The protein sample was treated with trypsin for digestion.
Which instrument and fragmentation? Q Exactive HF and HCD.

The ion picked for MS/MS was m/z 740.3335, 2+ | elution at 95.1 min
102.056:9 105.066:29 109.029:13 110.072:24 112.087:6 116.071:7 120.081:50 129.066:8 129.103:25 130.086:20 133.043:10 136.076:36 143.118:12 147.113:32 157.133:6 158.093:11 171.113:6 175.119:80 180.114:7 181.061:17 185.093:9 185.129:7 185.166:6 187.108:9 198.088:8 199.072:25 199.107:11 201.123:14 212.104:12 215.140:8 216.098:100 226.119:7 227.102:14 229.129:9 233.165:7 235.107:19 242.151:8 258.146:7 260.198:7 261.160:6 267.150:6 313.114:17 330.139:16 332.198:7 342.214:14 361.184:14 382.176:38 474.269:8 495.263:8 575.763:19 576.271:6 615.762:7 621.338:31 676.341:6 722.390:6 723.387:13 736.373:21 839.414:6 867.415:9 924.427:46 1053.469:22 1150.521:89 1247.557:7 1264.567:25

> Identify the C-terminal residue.
Arginine (R).

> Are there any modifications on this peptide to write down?
No, there is none to report.

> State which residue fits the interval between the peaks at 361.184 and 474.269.
The spacing comes out at 113.085. That corresponds to leucine or isoleucine (L/I), residue mass 113.084.

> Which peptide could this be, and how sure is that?
SQNPEGMDFLGER
Probability: 99%

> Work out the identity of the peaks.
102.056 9 imm(E)
105.066 29 ?
109.029 13 ?
110.072 24 ?
112.087 6 imm(R-NH3)
116.071 7 ?
120.081 50 imm(F)
129.066 8 ?
129.103 25 ?
130.086 20 ?
133.043 10 ?
136.076 36 ?
143.118 12 LG-CO internal
147.113 32 ?
157.133 6 ?
158.093 11 y1-NH3
171.113 6 LG internal
175.119 80 y1
180.114 7 ?
181.061 17 ?
185.093 9 ?
185.129 7 ?
185.166 6 ?
187.108 9 ?
198.088 8 b2-H2O
199.072 25 b2-NH3
199.107 11 PE-CO internal
201.123 14 ?
212.104 12 NP internal
215.140 8 ?
216.098 100 b2
226.119 7 ?
227.102 14 PE internal
229.129 9 ?
233.165 7 FL-CO internal
235.107 19 ?
242.151 8 ?
258.146 7 ?
260.198 7 ?
261.160 6 FL internal
267.150 6 ?
313.114 17 b3-NH3
330.139 16 b3
332.198 7 ?
342.214 14 ?
361.184 14 y3
382.176 38 ?
474.269 8 y4
495.263 8 ?
575.763 19 y10++
576.271 6 ?
615.762 7 ?
621.338 31 y5
676.341 6 ?
722.390 6 ?
723.387 13 ?
736.373 21 ?
839.414 6 ?
867.415 9 ?
924.427 46 y8
1053.469 22 y9
1150.521 89 y10
1247.557 7 ?
1264.567 25 y11